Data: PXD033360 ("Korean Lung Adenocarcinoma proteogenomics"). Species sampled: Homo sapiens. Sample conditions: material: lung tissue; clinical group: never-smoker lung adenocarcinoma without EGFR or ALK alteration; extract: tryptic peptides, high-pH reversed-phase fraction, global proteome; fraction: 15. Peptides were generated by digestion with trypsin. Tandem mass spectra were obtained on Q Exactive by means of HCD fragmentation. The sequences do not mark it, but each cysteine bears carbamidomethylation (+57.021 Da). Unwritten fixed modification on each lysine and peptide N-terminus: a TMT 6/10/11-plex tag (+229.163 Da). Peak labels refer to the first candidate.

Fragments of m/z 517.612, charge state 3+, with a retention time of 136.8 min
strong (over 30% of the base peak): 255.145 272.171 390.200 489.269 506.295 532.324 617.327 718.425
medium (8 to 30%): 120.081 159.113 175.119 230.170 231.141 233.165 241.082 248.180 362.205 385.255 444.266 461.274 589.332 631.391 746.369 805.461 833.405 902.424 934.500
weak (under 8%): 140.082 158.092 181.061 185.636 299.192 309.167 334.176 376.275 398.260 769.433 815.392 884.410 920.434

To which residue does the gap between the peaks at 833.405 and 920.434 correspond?
The observed gap, 87.029, agrees with the residue mass of serine (S), 87.032.

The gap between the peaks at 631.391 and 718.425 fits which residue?
The gap amounts to 87.034; the matching residue is serine (S) at residue mass 87.032.

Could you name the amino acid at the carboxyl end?
R (arginine).

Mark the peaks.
{"y1": 175.119, "y2": 272.171, "y3": 385.255, "y4": 532.324, "y5": 631.391, "y6": 718.425, "y7": 805.461, "y8": 934.500, "b1": 390.200, "b2": 489.269, "b3": 617.327, "b4": 746.369, "b5": 833.405, "b6": 920.434, "y1-NH3": 158.092, "y2-NH3": 255.145, "b5-H2O": 815.392, "b6-H2O": 902.424, "a1": 362.205, "a2": 461.274, "a3": 589.332, "internal SVF": 334.176, "F immonium": 120.081, "cleaved tag": 230.170}

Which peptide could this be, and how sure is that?
CVQESSVFIPR, near certain, 99%